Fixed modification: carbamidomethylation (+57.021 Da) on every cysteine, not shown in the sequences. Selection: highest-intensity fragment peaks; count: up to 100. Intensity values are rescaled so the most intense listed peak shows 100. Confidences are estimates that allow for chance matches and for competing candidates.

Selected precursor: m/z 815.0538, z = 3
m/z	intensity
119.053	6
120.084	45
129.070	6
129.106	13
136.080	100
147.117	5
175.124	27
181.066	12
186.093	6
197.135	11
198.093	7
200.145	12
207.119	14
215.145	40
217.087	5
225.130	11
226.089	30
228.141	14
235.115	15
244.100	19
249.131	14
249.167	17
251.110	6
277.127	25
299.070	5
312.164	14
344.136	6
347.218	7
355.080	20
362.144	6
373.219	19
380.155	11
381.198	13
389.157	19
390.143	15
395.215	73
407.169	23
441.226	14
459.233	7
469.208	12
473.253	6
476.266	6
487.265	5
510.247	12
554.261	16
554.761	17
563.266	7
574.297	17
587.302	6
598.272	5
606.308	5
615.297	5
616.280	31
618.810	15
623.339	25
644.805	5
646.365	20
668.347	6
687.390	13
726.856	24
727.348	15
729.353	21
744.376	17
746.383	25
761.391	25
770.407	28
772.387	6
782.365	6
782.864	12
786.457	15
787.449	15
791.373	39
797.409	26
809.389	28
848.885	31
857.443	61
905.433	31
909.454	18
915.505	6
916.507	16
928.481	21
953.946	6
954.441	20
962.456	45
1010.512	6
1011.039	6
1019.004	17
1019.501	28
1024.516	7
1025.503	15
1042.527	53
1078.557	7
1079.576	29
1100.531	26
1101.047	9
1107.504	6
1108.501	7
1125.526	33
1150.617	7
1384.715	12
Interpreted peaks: 312.16 y(5)++; 809.39 precursor-NH3+++; 1107.50 b(9)-H2O; 1108.50 b(9)-H2O iso1
Interpretation: M[Oxidation]KRGQEYTDYINASFIDGYR, probability 60%

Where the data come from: Sample organism: Homo sapiens. Fragment ions were generated by HCD.